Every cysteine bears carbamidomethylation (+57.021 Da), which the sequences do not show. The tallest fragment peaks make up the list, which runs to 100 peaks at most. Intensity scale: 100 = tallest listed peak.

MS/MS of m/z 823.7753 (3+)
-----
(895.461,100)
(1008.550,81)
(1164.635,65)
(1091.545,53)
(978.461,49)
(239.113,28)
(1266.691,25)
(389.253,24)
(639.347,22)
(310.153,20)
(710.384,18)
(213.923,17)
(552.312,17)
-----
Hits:
* THAPAESNIGLLTGVLANASYTIR (prob. 0.90)
Modifications: none; Elemental formula: C108H177N31O35; Precursor error: +0.7 ppm; Explained intensity: 92%; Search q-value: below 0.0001; Protein match: Aminopeptidase N (pepN, A0AAD3X676); Position in protein: 576-599; Neutral mass: 2468.304 Da
Ion assignments: 239.113 [b2]; 310.153 [b3]; 389.253 [y3]; 552.312 [y4]; 639.347 [y5]; 710.384 [y6]; 895.461 [y8]; 978.461 [b10]; 1008.550 [y9]; 1091.545 [b11]; 1164.635 [y11]

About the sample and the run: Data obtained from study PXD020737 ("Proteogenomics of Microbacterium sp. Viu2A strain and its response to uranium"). Sample origin: Microbacterium sp. The protein sample was treated with trypsin for digestion. Recorded on Q Exactive HF.